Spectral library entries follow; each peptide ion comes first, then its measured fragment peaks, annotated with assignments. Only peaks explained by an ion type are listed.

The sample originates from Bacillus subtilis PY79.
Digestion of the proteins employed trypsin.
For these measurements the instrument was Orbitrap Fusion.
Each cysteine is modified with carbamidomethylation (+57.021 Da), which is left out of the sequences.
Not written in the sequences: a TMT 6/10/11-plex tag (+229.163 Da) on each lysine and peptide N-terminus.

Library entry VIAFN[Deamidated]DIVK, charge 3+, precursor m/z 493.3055
120.081[430] [immonium F]
203.067[26] [N[Deamidated]D-CO internal]
230.171[365] [cleaved tag]
231.062[75] [N[Deamidated]D internal]
263.103[31] [FN[Deamidated] internal]
301.245[144] [a1]
329.240[386] [b1]
376.277[1000] [y1]
378.132[51] [FN[Deamidated]D internal]
414.329[73] [a2]
442.324[561] [b2]
475.346[967] [y2]
485.366[64] [a3]
513.361[792] [b3]
588.430[169] [y3]
632.435[71] [a4]
660.430[240] [b4]
703.457[47] [y4]
775.459[82] [b5]
818.490[75] [y5]
862.489[25] [a6]
872.474[52] [b6-H2O]
890.484[749] [b6]
975.571[20] [a7]
1003.567[26] [b7]
Probability: 99%